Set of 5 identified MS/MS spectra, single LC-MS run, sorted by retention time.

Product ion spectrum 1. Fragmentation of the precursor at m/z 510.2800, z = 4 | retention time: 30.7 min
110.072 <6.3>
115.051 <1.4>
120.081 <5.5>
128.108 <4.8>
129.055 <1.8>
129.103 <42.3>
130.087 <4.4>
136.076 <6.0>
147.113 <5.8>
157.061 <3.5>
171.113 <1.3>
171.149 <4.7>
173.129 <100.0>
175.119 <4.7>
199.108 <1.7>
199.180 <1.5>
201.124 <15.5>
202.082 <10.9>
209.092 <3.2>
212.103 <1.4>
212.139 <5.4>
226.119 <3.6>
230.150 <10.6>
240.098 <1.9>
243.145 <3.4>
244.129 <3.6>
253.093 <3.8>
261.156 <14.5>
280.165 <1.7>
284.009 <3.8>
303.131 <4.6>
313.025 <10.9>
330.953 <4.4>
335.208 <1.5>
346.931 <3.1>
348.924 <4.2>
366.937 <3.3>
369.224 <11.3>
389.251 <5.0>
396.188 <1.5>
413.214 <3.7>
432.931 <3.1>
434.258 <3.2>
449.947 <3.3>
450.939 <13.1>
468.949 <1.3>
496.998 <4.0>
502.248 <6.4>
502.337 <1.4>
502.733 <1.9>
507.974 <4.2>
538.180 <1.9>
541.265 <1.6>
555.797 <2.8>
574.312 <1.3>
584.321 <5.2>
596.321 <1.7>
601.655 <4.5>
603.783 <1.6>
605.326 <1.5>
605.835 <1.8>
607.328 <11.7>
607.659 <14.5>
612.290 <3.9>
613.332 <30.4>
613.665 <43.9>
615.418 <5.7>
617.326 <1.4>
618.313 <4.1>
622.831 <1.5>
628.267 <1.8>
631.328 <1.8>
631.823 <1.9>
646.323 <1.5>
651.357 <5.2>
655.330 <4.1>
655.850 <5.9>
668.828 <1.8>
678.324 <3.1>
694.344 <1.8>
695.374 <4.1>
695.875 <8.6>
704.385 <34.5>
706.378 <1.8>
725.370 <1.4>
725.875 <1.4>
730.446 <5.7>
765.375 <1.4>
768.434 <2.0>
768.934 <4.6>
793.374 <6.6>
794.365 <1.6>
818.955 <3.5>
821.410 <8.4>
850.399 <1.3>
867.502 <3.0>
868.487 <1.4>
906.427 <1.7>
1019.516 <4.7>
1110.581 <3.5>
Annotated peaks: {"a2": 173.129, "y16³⁺ isotope": 613.665, "y12²⁺": 704.385, "y16³⁺": 613.332, "b2": 201.124, "y12-NH3²⁺": 695.875, "immonium H": 110.072, "y11²⁺": 655.850, "y1": 147.113, "y15³⁺": 584.321, "y1-NH3": 130.087, "b12²⁺": 655.330, "y12-H2O²⁺": 695.374, "y14²⁺": 818.955, "y9": 1110.581, "y9²⁺": 555.797, "y13²⁺": 768.434, "b6": 631.328, "b12-H2O²⁺": 646.323}
Peptide: SLSNTKPTVN(deam)EHDLLKLK (very likely)

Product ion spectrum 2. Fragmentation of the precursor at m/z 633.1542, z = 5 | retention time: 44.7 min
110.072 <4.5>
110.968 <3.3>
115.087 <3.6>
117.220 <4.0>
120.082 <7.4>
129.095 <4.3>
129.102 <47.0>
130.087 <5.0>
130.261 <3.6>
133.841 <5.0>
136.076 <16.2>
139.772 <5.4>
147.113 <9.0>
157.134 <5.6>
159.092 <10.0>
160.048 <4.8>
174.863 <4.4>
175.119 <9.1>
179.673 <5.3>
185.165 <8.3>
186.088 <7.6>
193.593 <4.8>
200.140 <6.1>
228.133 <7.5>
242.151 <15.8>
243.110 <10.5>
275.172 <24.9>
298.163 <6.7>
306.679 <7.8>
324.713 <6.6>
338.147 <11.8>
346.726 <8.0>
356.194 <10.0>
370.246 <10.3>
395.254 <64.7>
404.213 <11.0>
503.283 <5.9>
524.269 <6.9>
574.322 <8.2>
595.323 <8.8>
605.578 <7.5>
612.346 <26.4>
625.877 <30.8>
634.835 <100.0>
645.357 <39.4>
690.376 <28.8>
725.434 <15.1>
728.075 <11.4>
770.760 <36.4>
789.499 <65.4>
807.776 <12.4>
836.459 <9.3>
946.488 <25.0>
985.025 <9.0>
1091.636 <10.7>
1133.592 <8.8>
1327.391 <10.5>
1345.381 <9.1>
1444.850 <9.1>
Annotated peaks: {"y1-H2O": 129.102, "y7": 645.357, "b5": 612.346, "y10": 946.488, "y3": 275.172, "internal GAI": 242.151, "b6": 725.434, "y4": 404.213, "b3": 370.246, "immonium W": 159.092, "internal LQN": 356.194, "b7-NH3": 836.459, "y1": 147.113, "y18²⁺": 985.025, "b5-NH3": 595.323, "y6": 574.322, "b5²⁺": 306.679, "internal VAG": 228.133, "b5-NH3²⁺": 298.163, "y2-H2O": 200.140, "y1-NH3": 130.087}
Peptide: KLQNQLQGAIVIERPNVKWSDVAGLEGAK (very likely)

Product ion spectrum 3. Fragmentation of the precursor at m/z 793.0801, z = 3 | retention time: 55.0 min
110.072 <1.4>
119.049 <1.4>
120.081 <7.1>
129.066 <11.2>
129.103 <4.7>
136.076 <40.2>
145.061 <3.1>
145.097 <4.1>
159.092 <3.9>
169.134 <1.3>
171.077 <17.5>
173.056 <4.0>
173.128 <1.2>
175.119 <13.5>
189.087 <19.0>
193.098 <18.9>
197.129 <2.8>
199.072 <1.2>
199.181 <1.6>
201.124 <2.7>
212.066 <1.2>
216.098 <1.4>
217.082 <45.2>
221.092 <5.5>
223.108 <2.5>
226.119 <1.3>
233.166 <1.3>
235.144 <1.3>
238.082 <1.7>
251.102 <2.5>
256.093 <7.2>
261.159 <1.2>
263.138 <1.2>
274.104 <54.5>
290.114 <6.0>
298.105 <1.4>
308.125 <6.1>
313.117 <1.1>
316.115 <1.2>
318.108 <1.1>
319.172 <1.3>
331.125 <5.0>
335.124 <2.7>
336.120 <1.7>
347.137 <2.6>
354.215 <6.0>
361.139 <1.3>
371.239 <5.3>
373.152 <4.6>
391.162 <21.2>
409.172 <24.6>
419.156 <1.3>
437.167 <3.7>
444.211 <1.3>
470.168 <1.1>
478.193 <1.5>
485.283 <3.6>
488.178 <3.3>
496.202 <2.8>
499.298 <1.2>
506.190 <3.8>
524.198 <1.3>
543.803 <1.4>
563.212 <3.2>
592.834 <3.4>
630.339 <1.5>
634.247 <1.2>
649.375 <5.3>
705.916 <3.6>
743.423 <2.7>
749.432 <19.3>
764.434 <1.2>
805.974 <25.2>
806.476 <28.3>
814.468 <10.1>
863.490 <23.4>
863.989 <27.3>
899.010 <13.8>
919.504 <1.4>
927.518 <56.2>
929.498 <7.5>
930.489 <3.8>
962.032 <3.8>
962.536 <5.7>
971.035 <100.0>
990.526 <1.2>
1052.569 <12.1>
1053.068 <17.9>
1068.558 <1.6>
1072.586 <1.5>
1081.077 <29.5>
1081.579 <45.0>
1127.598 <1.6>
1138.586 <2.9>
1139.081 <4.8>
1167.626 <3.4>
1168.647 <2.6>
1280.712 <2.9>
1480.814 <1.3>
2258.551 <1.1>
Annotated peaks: {"y18²⁺": 971.035, "y17²⁺": 927.518, "b3": 274.104, "b2": 217.082, "y20²⁺ isotope": 1081.579, "immonium Y": 136.076, "y20²⁺": 1081.077, "y14²⁺ isotope": 806.476, "y15²⁺ isotope": 863.989, "y14²⁺": 805.974, "a4": 409.172, "y15²⁺": 863.490, "y13²⁺": 749.432, "a2": 189.087, "internal GY-CO": 193.098, "y19²⁺ isotope": 1053.068, "y16²⁺": 899.010, "y1": 175.119, "y19²⁺": 1052.569, "internal GA": 129.066, "y7": 814.468, "y8": 929.498, "b3-H2O": 256.093, "internal GYS": 308.125, "y3-NH3": 354.215, "internal GYS-H2O": 290.114, "y18-H2O²⁺ isotope": 962.536, "internal GY": 221.092, "y3": 371.239, "y11²⁺": 649.375, "internal SGAD": 331.125, "y21²⁺ isotope": 1139.081, "internal DG": 173.056, "b5-H2O": 506.190, "y18-H2O²⁺": 962.032, "b4": 437.167, "y12²⁺": 705.916, "y10-NH3": 1167.626, "y10²⁺": 592.834, "b6-H2O": 563.212, "internal SG": 145.061, "y21²⁺": 1138.586, "y11-NH3": 1280.712, "internal PV": 197.129, "a5": 496.202, "internal IS": 201.124, "y6": 743.423, "internal YS-CO": 223.108, "internal YS": 251.102, "internal DGY": 336.120, "y9-NH3": 1068.558, "y5": 630.339, "internal SGA": 216.098, "b4-H2O": 419.156, "internal PV-CO": 169.134, "b5": 524.198, "internal QP": 226.119, "y4": 499.298, "b2-H2O": 199.072, "b7-H2O": 634.247, "internal IS-CO": 173.128}
Peptide: TDGYSGADISIIVRDALMQPVR (near certain)

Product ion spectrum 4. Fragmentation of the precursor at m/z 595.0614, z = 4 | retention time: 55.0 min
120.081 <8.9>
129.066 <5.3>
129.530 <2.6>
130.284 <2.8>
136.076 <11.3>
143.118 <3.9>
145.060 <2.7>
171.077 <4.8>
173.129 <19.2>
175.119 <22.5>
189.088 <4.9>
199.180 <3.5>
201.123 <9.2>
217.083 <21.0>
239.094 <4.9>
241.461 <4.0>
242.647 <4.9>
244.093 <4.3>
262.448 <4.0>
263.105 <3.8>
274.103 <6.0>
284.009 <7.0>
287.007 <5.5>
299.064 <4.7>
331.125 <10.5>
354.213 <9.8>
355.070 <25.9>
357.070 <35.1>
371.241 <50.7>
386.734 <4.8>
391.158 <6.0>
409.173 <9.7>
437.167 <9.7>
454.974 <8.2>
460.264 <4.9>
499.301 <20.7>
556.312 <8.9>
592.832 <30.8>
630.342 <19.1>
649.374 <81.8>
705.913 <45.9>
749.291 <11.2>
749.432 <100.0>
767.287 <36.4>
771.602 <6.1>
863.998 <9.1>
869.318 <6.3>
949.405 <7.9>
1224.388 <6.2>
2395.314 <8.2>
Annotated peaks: {"y13²⁺": 749.432, "y11²⁺": 649.374, "y3": 371.241, "y12²⁺": 705.913, "b8": 767.287, "y10²⁺": 592.832, "y1": 175.119, "b2": 217.083, "y4": 499.301, "internal IS-CO": 173.129, "y5": 630.342, "immonium Y": 136.076, "internal SGAD": 331.125, "y3-NH3": 354.213, "b4": 437.167, "a4": 409.173, "internal IS": 201.123, "b3": 274.103, "internal GA": 129.066, "a2": 189.088, "internal GAD": 244.093, "internal SG": 145.060}
Peptide: TDGYSGADISIIVRDALMQPVR (near certain)

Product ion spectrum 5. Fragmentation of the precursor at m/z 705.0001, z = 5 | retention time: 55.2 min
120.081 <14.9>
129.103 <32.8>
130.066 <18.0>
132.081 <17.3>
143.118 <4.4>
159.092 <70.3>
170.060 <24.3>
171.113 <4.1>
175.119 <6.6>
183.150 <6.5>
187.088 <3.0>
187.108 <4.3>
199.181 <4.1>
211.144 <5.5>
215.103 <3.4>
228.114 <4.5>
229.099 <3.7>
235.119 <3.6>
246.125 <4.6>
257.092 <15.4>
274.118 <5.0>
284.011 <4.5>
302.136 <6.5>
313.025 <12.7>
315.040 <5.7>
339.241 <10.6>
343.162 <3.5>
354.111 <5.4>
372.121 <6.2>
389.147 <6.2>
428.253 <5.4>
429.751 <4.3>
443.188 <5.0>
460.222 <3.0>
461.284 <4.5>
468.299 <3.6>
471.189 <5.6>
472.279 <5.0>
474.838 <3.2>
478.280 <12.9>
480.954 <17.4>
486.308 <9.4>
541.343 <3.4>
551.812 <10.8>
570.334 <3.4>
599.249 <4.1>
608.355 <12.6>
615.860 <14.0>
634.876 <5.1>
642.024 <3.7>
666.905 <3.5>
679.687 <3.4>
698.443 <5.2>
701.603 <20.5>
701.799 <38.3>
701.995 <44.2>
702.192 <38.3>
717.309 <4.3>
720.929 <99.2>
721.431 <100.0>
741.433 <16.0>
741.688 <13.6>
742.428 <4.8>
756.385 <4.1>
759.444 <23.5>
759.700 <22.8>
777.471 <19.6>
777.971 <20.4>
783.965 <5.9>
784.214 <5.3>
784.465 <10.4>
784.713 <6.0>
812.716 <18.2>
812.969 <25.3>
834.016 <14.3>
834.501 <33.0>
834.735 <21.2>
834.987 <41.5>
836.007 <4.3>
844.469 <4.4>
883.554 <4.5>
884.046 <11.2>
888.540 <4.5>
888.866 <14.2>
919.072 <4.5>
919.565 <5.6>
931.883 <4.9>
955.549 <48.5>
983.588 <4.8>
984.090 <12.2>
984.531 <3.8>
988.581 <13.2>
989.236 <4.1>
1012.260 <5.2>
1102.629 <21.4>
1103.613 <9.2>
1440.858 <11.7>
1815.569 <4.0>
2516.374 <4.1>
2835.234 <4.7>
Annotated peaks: {"y6": 721.431, "y12²⁺": 720.929, "immonium W": 159.092, "y8": 955.549, "precursor-NH3⁵⁺ 2nd isotope": 701.995, "precursor-NH3⁵⁺ isotope": 701.799, "precursor-NH3⁵⁺ 3rd isotope": 702.192, "y9": 1102.629, "precursor-NH3⁵⁺": 701.603, "y13²⁺ isotope": 777.971, "y13²⁺": 777.471, "y12³⁺": 480.954, "immonium F": 120.081, "y14²⁺": 834.016, "y10²⁺": 615.860, "y8²⁺": 478.280, "y5": 608.355, "y12": 1440.858, "y9²⁺": 551.812, "internal PIK": 339.241, "internal PIKF": 486.308, "y1": 175.119, "internal LP-CO": 183.150, "internal SDV": 302.136, "b3": 389.147, "internal LP": 211.144, "internal KEAV": 428.253, "b2": 274.118, "y17²⁺": 983.588, "a2": 246.125, "y24³⁺": 888.540, "y15²⁺": 883.554, "y16²⁺": 919.072, "y4": 461.284, "internal VA-CO": 143.118, "internal DV-CO": 187.108, "y7²⁺": 429.751, "internal VA": 171.113, "b19²⁺": 984.531, "internal PH": 235.119, "internal DVAG": 343.162, "internal DV": 215.103}
Peptide: WSDVAGLEGAKEALKEAVILPIKFPHLFTGKR (near certain)

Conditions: Sample source (organism): Homo sapiens. Protease for the digest: trypsin. Which fragmentation method? HCD.